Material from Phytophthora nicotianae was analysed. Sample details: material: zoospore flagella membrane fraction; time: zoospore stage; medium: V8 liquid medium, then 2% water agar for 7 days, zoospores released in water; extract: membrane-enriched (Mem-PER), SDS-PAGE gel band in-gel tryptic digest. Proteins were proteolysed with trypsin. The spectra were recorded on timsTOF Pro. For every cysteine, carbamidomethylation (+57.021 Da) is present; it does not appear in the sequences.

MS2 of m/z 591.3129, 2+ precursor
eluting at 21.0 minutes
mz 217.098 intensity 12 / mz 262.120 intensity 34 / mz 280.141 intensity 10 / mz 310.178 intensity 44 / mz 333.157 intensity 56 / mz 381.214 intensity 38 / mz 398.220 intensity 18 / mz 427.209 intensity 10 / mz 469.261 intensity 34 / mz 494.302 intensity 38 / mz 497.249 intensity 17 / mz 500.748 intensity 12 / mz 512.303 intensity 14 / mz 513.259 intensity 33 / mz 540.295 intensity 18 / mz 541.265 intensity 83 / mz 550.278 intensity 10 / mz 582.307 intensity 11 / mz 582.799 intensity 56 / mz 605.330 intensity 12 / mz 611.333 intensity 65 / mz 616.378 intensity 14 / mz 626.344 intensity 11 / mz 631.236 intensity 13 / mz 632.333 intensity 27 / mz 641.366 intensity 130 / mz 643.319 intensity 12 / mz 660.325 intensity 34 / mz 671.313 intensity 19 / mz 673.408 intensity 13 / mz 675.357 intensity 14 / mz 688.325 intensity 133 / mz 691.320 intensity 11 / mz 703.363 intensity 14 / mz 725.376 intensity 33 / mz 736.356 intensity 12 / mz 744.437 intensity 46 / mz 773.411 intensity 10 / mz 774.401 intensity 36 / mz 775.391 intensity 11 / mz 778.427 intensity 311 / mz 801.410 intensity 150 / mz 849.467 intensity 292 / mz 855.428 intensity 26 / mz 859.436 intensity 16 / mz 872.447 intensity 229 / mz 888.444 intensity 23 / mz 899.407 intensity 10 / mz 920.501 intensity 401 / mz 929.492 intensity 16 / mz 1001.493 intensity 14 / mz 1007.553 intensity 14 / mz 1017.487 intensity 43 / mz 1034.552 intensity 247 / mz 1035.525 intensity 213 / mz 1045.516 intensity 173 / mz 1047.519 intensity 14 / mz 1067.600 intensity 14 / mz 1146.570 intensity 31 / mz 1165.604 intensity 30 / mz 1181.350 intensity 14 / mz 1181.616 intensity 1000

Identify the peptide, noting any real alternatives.
FNAAHFIAYK
Estimated confidence: firm, 99%
Other possibilities: none close

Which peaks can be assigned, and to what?
y2+ (310.18) | y3+ (381.21) | y4+ (494.30) | y5+ (641.37) | y6+ (778.43) | y7+ (849.47) | y8+ (920.50) | y9+ (1034.55) | b2+ (262.12) | b3+ (333.16) | b5+ (541.27) | b6+ (688.33) | b7+ (801.41) | b8+ (872.45) | b9+ (1035.53) | b8-NH3+ (855.43) | b9-H2O+ (1017.49) | a5+ (513.26) | a6+ (660.33) | a7+ (773.41) | parent-H2O++ (582.31) | parent-NH3++ (582.80) | parent+ (1181.62) | internal-AAH (280.14) | internal-HFI (398.22) | internal-AAHF (427.21) | internal-AHFI (469.26)

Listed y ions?
y2, y3, y4, y5, y6, y7, y8 and y9.

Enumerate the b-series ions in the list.
b2, b3, b5, b6, b7, b8 and b9.

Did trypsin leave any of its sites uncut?
No missed sites.

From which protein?
6-pyruvoyltetrahydropterin synthase (AM587_10006982, A0A0W8DKI8), residues 213 to 222 (not unique: other genes encoding it, 4).